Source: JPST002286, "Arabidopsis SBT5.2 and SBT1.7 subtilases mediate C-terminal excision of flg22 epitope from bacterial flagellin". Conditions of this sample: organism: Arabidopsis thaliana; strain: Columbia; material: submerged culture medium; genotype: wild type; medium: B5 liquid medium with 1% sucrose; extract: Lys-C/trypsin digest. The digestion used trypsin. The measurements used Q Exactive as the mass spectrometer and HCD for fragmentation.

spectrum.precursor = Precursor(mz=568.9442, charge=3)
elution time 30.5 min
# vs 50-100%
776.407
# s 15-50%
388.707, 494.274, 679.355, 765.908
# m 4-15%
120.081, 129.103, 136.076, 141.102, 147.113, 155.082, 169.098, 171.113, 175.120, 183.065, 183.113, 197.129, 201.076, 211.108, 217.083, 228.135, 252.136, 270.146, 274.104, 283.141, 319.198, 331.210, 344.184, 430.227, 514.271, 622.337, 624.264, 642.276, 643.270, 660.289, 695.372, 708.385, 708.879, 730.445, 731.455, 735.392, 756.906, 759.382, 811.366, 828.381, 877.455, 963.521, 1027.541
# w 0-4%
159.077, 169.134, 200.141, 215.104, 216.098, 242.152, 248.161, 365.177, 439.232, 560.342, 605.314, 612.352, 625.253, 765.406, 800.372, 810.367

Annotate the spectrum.
175.120	y1
331.210	y3
494.274	y4
622.337	y5
679.355	y6
776.407	y7
388.707	y7 2+
877.455	y8
439.232	y8 2+
228.135	b2
660.289	b6
828.381	b8
759.382	y7-NH3
430.227	y8-H2O 2+
1027.541	y10-H2O
514.271	y10-H2O 2+
211.108	b2-NH3
642.276	b6-H2O
810.367	b8-H2O
200.141	a2
141.102	int. PA-CO
155.082	int. PG
169.098	int. PA
216.098	int. NT
217.083	int. TD
252.136	int. PAT-H2O
270.146	int. PAT
283.141	int. PGQ
136.076	imm Y

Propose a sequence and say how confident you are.
* LNTDESPATPGQYGVR: 99%

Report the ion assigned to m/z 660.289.
It is b6 at m/z 660.289: the first 6 residues (LNTDES), charge 1+.

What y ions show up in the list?
y1, y3, y4, y5, y6, y7 and y8.